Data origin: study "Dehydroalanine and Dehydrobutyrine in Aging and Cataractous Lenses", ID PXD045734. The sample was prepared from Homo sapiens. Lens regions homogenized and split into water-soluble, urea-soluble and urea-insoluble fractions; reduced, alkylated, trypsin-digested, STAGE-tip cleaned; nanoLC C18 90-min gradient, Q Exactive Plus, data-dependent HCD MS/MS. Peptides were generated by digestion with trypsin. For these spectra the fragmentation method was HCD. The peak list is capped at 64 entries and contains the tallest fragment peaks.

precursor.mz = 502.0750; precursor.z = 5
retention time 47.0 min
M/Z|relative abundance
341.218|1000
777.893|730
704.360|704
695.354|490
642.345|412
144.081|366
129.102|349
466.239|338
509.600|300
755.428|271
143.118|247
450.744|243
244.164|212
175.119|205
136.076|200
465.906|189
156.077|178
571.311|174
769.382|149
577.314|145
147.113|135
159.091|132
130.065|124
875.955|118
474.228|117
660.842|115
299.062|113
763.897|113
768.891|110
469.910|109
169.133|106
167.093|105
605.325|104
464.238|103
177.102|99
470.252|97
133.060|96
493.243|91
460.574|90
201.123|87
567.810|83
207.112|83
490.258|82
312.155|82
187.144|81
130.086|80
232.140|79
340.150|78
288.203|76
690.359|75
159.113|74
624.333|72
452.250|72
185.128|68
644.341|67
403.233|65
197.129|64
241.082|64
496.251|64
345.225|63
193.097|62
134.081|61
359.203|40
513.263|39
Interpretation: LRDK[+58.0055]QWHLEGSFPVLATEPPK - 30%; alternatively other - 70%
Measured neutral mass: 2505.339 Da
Labelled peaks:
147.113 y1
244.164 y2
341.218 y3
642.345 y6
755.428 y7
129.102 y1-H2O
130.086 y1-NH3
452.250 y4-H2O
624.333 y6-H2O
769.382 b12-H2O²⁺
159.091 immonium W